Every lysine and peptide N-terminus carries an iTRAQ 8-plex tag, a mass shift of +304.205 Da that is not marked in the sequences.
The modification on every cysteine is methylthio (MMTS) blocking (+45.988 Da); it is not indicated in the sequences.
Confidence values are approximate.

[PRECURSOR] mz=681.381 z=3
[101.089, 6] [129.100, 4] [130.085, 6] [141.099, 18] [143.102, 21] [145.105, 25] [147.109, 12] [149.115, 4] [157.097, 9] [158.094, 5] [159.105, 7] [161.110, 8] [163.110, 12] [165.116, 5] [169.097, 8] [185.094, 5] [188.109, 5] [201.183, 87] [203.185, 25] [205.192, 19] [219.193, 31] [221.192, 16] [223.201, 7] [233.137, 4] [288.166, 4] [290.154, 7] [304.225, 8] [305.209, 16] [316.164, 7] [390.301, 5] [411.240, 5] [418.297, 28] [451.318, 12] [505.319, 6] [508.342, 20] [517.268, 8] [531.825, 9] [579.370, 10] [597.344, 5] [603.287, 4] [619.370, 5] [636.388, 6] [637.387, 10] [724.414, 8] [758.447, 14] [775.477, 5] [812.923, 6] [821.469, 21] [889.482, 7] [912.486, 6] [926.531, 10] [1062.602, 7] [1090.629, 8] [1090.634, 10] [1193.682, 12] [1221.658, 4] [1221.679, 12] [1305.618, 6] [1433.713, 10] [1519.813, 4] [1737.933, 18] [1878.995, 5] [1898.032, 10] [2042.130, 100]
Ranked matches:
1. LSNRPAFMPSEGK (65%)
2. ISNRPAFMPSEGK (35%)
Measured neutral mass: 2041.121 Da
Fragment assignments (best match): 316.164 is PAF internal, 390.301 is a1, 411.240 is y5++, 418.297 is b1, 451.318 is y1, 505.319 is b2, 508.342 is y2, 619.370 is b3, 637.387 is y3, 724.414 is y4, 758.447 is b4-NH3, 775.477 is b4, 812.923 is y12++, 821.469 is y5, 926.531 is b6-NH3, 1090.629 is b7, 1193.682 is a8, 1221.679 is b8, 1519.813 is y11-H2O, 2042.130 is precursor

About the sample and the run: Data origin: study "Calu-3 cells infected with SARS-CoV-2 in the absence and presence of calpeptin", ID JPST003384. The specimen is from Homo sapiens. Sample details: strain: Calu-3; material: cells. For digestion, trypsin was used. Spectrometer: TripleTOF 5600.